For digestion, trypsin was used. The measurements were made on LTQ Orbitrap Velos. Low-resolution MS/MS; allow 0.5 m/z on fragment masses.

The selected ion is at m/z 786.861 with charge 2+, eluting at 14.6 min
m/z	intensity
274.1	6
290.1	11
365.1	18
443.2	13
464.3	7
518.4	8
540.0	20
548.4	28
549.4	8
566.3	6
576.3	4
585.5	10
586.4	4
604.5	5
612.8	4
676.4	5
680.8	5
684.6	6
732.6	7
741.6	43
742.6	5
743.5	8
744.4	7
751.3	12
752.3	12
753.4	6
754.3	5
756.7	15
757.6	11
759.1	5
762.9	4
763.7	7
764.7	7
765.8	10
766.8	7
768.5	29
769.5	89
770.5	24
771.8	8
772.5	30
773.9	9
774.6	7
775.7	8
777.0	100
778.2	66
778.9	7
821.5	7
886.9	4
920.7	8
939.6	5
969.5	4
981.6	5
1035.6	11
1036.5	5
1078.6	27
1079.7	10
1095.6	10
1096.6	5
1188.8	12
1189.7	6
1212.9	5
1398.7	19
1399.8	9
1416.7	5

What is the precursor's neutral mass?
1571.707 Da, calculated as (m/z − 1.00728) × 2.

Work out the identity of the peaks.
[(365.1, "b3"), (548.4, "y9²⁺"), (604.5, "y5"), (969.5, "b8"), (981.6, "y8-NH3"), (1078.6, "y9-NH3"), (1079.7, "y9-NH3 iso1"), (1095.6, "y9"), (1096.6, "y9 iso1"), (1398.7, "b12"), (1399.8, "b12 iso1")]

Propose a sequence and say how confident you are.
GFC[+57.0215]LPPHC[+57.0215]SRGER, high, 99%

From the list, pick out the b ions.
b3, b8 and b12.

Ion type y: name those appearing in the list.
y5 and y9.

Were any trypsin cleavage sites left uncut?
1 in total, after R10.

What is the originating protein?
Creatine kinase B-type (Ckb, Q04447), residues 139 to 151.